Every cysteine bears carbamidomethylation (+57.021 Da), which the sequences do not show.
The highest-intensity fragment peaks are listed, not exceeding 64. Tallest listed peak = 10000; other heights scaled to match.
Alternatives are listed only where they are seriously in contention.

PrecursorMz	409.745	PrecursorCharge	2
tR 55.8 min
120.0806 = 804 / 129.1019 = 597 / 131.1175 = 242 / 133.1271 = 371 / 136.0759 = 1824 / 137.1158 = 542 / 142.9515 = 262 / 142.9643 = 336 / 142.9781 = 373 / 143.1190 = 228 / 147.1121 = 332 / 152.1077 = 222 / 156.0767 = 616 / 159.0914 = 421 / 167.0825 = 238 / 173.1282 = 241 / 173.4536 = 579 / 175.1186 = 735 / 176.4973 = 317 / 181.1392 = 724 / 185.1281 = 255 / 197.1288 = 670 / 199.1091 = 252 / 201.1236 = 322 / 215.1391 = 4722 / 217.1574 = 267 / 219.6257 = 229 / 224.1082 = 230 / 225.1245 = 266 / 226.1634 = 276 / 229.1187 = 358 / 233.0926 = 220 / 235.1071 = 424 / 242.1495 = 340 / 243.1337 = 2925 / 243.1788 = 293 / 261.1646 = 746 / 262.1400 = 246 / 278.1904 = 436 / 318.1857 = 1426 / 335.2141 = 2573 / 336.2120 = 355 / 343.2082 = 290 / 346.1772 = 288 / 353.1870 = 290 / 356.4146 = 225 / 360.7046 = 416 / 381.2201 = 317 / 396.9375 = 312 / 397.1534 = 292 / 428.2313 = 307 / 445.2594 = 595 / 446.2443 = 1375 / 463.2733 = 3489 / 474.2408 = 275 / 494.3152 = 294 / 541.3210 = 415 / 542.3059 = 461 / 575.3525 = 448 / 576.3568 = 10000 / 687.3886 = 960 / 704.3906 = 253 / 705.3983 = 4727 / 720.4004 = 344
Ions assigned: 181.14 = y1 | 215.14 = a2 | 225.12 = b2-H2O | 242.15 = int LQ | 243.13 = b2 | 261.16 = y2-NH3 | 278.19 = y2 | 318.19 = y3-NH3 | 335.21 = y3 | 445.26 = y4-H2O | 446.24 = y4-NH3 | 463.27 = y4 | 576.36 = y5 | 687.39 = y6-H2O | 705.40 = y6
Best candidate: LELQGPR[Label:13C(6)], 0.99
Modifications: a heavy SILAC label on R7 | Elemental formula: C29[13C]6H61N11O11 | Matched intensity: 65% | Bond coverage: 6 of 6

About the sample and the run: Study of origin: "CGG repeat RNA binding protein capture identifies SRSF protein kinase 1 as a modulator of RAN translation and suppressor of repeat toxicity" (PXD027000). Sample source (organism): Homo sapiens. Recorded for this sample: strain: HEK293T; material: cells; extract: FLAG pull-down of PP7-tagged RNA. Enzyme used for proteolysis: trypsin. Acquired on Orbitrap Fusion with HCD.